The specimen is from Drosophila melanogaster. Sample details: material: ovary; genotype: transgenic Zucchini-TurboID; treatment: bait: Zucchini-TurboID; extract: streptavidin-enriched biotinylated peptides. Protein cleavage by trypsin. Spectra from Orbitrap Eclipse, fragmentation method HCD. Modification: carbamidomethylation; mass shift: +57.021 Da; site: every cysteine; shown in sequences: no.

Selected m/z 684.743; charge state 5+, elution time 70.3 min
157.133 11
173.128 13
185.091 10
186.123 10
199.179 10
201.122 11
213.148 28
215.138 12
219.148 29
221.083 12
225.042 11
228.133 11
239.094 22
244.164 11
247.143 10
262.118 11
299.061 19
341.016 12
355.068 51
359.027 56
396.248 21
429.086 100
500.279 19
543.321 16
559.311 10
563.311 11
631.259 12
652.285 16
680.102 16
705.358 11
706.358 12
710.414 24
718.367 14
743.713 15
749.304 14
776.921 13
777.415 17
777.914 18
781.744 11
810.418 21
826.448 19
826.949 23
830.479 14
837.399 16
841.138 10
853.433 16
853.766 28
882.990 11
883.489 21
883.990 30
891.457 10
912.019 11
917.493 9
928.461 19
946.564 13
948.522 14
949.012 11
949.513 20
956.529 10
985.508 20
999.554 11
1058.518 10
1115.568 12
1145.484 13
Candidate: VFNDSGEIESIIM[Oxidation]LGQKAVVKFKDDEGFCK [probable, 90%]
Molecular formula: C151H239N37O49S2
Calculated monoisotopic mass: 3418.6789 Da
Matched intensity: 16%
Bonds covered: 8 of 29
Species: Drosophila melanogaster
Observed mass: 3418.679 Da
Fragment ions:
157.133 11 ?
173.128 13 ?
185.091 10 ?
186.123 10 ?
199.179 10 ?
201.122 11 ?
213.148 28 ?
215.138 12 ?
219.148 29 a2
221.083 12 ?
225.042 11 ?
228.133 11 ?
239.094 22 ?
244.164 11 ?
247.143 10 b2
262.118 11 ?
299.061 19 ?
341.016 12 ?
355.068 51 ?
359.027 56 ?
396.248 21 ?
429.086 100 ?
500.279 19 ?
543.321 16 ?
559.311 10 ?
563.311 11 ?
631.259 12 ?
652.285 16 ?
680.102 16 ?
705.358 11 ?
706.358 12 ?
710.414 24 ?
718.367 14 ?
743.713 15 y19^3+
749.304 14 b7
776.921 13 ?
777.415 17 ?
777.914 18 ?
781.744 11 ?
810.418 21 y21^3+
826.448 19 ?
826.949 23 ?
830.479 14 ?
837.399 16 ?
841.138 10 ?
853.433 16 y22^3+
853.766 28 y22^3+ isotope
882.990 11 ?
883.489 21 ?
883.990 30 ?
891.457 10 ?
912.019 11 ?
917.493 9 ?
928.461 19 y16^2+
946.564 13 ?
948.522 14 ?
949.012 11 ?
949.513 20 ?
956.529 10 ?
985.508 20 ?
999.554 11 ?
1058.518 10 y18^2+
1115.568 12 ?
1145.484 13 y9